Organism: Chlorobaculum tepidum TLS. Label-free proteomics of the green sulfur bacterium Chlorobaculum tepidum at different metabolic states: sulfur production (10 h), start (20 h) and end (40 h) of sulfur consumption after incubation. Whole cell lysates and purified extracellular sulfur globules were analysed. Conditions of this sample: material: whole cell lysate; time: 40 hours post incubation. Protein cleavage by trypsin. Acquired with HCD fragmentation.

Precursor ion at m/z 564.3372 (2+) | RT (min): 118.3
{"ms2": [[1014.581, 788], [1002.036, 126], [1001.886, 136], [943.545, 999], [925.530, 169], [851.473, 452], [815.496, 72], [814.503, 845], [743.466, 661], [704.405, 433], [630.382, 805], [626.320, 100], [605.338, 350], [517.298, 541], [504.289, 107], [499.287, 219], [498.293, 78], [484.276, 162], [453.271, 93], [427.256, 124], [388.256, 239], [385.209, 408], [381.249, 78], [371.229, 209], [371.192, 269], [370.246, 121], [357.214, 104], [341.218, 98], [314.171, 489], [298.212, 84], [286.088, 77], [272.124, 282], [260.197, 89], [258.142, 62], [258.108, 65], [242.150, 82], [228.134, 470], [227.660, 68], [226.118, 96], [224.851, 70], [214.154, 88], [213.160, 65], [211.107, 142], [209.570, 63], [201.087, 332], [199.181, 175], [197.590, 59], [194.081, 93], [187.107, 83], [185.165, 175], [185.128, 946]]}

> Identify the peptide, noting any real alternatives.
IAEALIEQLK
Est. probability: 0.99
Other candidates: none close

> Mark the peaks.
185.128 is b2; 201.087 is internal AE; 214.154 is internal QL-CO; 242.150 is internal QL; 258.108 is internal EQ; 260.197 is y2; 272.124 is internal AEA; 298.212 is internal ALI; 314.171 is b3; 357.214 is a4; 370.246 is y3-H2O; 371.192 is internal IEQ; 371.229 is y3-NH3; 385.209 is b4; 388.256 is y3; 427.256 is internal EALI; 484.276 is internal LIEQ; 498.293 is b5; 499.287 is y4-H2O; 517.298 is y4; 630.382 is y5; 743.466 is y6; 814.503 is y7; 925.530 is y8-H2O; 943.545 is y8; 1014.581 is y9
Further peaks fit a co-eluting peptide: VQLVGDDLFVTNSKR (3+, m/z 564.31): 228.134 is b2; 341.218 is b3; 504.289 is y4; 605.338 is y5; 704.405 is y6; 851.473 is y7